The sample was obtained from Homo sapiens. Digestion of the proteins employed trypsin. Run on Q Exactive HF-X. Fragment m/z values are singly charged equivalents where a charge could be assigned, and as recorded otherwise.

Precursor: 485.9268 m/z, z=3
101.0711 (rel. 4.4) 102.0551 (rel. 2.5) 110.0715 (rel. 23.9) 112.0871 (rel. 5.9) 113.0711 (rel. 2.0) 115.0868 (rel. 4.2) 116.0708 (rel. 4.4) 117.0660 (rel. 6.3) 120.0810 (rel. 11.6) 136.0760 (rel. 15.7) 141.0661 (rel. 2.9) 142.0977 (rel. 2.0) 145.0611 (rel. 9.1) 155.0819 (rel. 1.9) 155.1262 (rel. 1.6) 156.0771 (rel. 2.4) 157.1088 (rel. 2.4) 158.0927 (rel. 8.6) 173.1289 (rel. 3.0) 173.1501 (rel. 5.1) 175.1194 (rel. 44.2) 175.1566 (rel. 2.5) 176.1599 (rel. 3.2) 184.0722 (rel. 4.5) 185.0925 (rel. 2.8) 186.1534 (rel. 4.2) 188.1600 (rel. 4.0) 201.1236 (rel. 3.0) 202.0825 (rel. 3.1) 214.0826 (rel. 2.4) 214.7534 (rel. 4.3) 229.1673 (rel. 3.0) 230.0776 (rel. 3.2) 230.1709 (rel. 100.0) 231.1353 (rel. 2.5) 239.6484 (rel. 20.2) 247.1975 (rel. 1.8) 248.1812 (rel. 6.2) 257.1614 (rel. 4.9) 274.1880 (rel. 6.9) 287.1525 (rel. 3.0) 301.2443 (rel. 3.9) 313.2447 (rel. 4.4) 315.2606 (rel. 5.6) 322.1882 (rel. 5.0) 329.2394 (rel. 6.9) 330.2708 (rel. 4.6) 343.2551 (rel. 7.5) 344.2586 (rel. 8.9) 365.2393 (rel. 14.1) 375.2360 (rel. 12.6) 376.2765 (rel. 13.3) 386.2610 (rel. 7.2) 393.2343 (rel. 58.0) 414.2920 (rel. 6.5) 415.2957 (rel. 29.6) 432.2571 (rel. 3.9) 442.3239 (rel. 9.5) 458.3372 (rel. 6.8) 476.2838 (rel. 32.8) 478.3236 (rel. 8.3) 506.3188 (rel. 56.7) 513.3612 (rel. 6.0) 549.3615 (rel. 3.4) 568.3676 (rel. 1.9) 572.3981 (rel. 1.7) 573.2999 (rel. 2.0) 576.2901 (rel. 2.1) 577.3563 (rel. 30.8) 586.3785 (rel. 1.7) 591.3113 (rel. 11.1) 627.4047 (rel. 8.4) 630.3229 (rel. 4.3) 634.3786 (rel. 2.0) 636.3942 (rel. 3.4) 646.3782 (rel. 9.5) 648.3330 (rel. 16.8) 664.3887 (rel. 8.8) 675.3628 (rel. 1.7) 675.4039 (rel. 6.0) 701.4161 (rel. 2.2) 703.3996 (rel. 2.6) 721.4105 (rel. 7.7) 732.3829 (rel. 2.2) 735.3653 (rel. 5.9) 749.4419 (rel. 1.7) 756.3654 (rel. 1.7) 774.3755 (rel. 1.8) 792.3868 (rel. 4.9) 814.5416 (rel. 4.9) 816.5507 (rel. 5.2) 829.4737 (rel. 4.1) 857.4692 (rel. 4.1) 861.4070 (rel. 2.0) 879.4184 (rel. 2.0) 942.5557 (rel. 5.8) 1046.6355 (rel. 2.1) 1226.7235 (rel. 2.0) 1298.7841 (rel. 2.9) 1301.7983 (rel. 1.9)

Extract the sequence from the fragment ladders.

The uncharged mass of the precursor at m/z 485.9268 (3+) is 1454.759 Da.

Stepping through the y ions from the C-terminus, beginning from water plus a proton (19.018):
y1 175.1194: +156.1016 = R
y2 274.1880: +99.0686 = V
y3 375.2360: +101.0480 = T
y4 476.2838: +101.0478 = T
y5 591.3113: +115.0275 = D
y6 648.3330: +57.0217 = G
y7 735.3653: +87.0323 = S
y8 792.3868: +57.0215 = G
y9 879.4184: +87.0316 = S
Interval from the last y ion to the full peptide (MH+): 576.35 = an unassigned stretch

We read the b series from the N-terminus, starting from a proton (1.007):
b1 393.2343: +392.2270 = Y with the terminal +229.16
b2 506.3188: +113.0845 = L/I
b3 577.3563: +71.0375 = A
b4 664.3887: +87.0324 = S
b5 721.4105: +57.0218 = G

Assigned peptide (+229.16)-YLASGSGDTTVR, theoretical mass 1454.757 Da. The masses do not tell L from I, so that choice is not read from the ladders.

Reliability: 0.99
Fragment annotation: {"112.0871": "imm R-NH3", "117.0660": "int(SG-CO)", "136.0760": "imm Y", "145.0611": "int(SG)", "157.1088": "y1-H2O", "158.0927": "y1-NH3", "173.1289": "int(TV-CO)", "175.1194": "y1", "184.0722": "int(GSG-H2O)", "201.1236": "int(TV)", "202.0825": "int(GSG)", "230.1709": "intact tag", "257.1614": "y2-NH3", "274.1880": "y2", "287.1525": "y5-H2O++", "365.2393": "a1", "375.2360": "y3", "393.2343": "b1", "476.2838": "y4", "478.3236": "a2", "506.3188": "b2", "549.3615": "a3", "573.2999": "y5-H2O", "577.3563": "b3", "591.3113": "y5", "630.3229": "y6-H2O", "636.3942": "a4", "646.3782": "b4-H2O", "648.3330": "y6", "664.3887": "b4", "703.3996": "b5-H2O", "721.4105": "b5", "735.3653": "y7", "774.3755": "y8-H2O", "792.3868": "y8", "861.4070": "y9-H2O", "879.4184": "y9"}